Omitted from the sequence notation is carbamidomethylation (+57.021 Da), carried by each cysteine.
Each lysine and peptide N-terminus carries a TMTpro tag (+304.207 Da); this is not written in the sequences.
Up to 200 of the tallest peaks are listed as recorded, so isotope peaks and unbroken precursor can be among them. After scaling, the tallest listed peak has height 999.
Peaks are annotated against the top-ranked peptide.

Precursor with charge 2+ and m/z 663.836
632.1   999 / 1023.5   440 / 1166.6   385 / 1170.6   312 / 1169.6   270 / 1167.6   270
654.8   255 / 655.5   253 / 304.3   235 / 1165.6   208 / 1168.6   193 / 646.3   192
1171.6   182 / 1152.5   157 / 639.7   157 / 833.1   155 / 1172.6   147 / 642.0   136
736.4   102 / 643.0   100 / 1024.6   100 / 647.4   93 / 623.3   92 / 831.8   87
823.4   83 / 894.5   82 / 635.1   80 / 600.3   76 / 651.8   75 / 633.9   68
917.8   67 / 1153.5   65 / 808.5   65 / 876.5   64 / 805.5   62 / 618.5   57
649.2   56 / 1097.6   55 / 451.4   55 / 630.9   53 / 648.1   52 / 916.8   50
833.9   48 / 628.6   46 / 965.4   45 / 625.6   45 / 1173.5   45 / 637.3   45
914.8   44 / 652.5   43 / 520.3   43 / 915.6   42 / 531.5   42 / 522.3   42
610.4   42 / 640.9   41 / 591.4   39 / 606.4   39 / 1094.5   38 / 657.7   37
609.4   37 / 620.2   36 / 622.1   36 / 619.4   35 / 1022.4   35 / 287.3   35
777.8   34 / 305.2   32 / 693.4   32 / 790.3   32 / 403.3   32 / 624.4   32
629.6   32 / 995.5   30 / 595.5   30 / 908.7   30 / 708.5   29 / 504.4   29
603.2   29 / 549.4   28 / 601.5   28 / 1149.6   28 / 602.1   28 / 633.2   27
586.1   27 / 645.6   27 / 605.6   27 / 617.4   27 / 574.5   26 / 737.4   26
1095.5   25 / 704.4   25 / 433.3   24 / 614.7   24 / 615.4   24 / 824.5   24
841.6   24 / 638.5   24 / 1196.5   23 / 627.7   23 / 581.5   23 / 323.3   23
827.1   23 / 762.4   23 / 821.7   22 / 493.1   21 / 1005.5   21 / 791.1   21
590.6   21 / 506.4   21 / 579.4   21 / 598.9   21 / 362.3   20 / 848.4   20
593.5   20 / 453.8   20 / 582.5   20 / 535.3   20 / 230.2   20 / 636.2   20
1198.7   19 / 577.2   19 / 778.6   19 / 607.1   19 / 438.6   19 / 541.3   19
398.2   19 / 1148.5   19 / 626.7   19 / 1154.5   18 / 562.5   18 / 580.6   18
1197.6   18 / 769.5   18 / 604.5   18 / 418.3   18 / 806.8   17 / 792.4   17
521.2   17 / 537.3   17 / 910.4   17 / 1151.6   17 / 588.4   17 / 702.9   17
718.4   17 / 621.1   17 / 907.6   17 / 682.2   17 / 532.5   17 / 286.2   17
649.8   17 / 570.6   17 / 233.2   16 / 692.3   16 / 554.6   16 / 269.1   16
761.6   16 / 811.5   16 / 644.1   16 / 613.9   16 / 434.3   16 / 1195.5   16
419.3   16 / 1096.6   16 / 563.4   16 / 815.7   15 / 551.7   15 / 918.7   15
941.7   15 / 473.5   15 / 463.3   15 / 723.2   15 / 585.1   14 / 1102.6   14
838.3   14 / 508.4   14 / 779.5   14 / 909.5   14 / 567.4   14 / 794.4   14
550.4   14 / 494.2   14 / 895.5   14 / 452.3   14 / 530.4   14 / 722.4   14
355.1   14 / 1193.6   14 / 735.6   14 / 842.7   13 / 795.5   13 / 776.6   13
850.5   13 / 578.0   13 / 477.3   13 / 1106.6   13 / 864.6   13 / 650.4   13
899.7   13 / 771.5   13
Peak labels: {"304.3": "y2", "591.4": "y5", "704.4": "y6", "965.4": "y8", "362.3": "b1", "522.3": "b2", "623.3": "b3", "736.4": "b4", "823.4": "b5", "894.5": "b6", "1023.5": "b7", "1152.5": "b8", "876.5": "b6-H2O", "1005.5": "b7-H2O", "654.8": "precursor-H2O^2+", "624.4": "b3 13C", "737.4": "b4 13C", "824.5": "b5 13C", "895.5": "b6 13C", "1024.6": "b7 13C", "1153.5": "b8 13C"}
ID: GCTLSAEER
Estimated probability: 0.99
Alternatives: nothing close
Mods: only the fixed ones | Formula: C47[13C]7H92N14[15N]2O20S | Protein match: Guanine nucleotide-binding protein G(o) subunit alpha (Gnao1, P59215) | Location: 2-10 | Precursor neutral mass: 1325.657 Da | Order not shown by the fragments: none

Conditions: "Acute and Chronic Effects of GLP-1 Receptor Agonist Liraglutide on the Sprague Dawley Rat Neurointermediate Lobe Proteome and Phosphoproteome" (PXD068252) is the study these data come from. Source species: Rattus norvegicus. Recorded for this sample: material: neurointermediate lobe of pituitary; strain: Sprague Dawley; fraction: 12. The digest was prepared with trypsin. Note that the data were acquired on Orbitrap Fusion Lumos with CID fragmentation. Fragment m/z values are accurate only to about 0.5.